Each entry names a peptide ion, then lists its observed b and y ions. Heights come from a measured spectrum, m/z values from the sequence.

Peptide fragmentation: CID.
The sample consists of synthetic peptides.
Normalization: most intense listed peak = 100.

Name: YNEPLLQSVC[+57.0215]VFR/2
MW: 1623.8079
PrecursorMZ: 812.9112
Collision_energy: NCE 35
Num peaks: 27
278.114 11 b2
322.187 11 y2
407.156 23 b3
421.256 7 y3
448.226 1 y7^2+
504.768 2 y8^2+
561.310 1 y9^2+
581.286 42 y4
609.837 48 y10^2+
617.293 8 b5
674.358 18 y11^2+
680.355 14 y5
730.377 24 b6
731.380 8 y12^2+
767.387 59 y6
858.436 20 b7
895.445 61 y7
945.468 6 b8
1008.530 25 y8
1044.536 13 b9
1121.614 5 y9
1204.567 3 b10
1218.666 100 y10
1303.635 9 b11
1347.709 10 y11
1450.703 6 b12
1461.752 1 y12

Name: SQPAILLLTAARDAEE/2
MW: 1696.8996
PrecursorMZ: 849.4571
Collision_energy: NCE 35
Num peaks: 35
277.103 4 y2
313.151 1 b3
348.140 1 y3
384.188 1 b4
463.167 7 y4
488.241 1 y9^2+
497.272 6 b5
544.783 2 y10^2+
601.325 2 y11^2+
610.356 7 b6
618.377 3 b12^2+
619.268 38 y5
675.891 19 b13^2+
690.305 44 y6
693.385 1 y13^2+
711.409 31 b14^2+
723.440 13 b7
741.912 25 y14^2+
761.342 37 y7
775.930 100 b15^2+
836.524 17 b8
862.390 37 y8
937.572 18 b9
975.474 22 y9
1008.609 9 b10
1079.646 18 b11
1088.558 14 y10
1201.642 15 y11
1235.747 38 b12
1314.726 2 y12
1350.774 7 b13
1385.763 1 y13
1421.811 35 b14
1482.816 12 y14
1550.854 2 b15

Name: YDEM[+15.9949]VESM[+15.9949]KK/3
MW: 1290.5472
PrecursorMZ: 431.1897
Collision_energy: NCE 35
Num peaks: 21
138.108 1 y2^2+
147.113 2 y1
255.141 3 y4^2+
275.208 1 y2
279.098 10 b2
319.663 1 y5^2+
369.197 2 y6^2+
408.140 2 b3
422.243 2 y3
442.714 5 y7^2+
507.236 40 y8^2+
509.275 5 y4
564.749 100 y9^2+
573.228 1 b9^2+
638.318 3 y5
654.244 2 b5
737.386 1 y6
783.287 1 b6
870.319 1 b7
884.422 1 y7
1017.354 1 b8

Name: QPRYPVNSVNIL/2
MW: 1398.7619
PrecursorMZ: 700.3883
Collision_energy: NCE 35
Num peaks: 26
226.119 1 b2
245.186 14 y2
359.229 7 y3
371.206 1 b6^2+
382.220 2 b3
428.227 10 b7^2+
458.297 3 y4
521.277 6 b9^2+
545.283 7 b4
545.329 7 y5
578.299 66 b10^2+
634.841 100 b11^2+
636.359 15 y11^2+
642.336 5 b5
659.372 8 y6
741.404 4 b6
758.441 1 y7
855.447 10 b7
855.493 10 y8
942.479 3 b8
1018.557 1 y9
1041.548 20 b9
1155.591 8 b10
1174.658 1 y10
1268.675 2 b11
1271.711 1 y11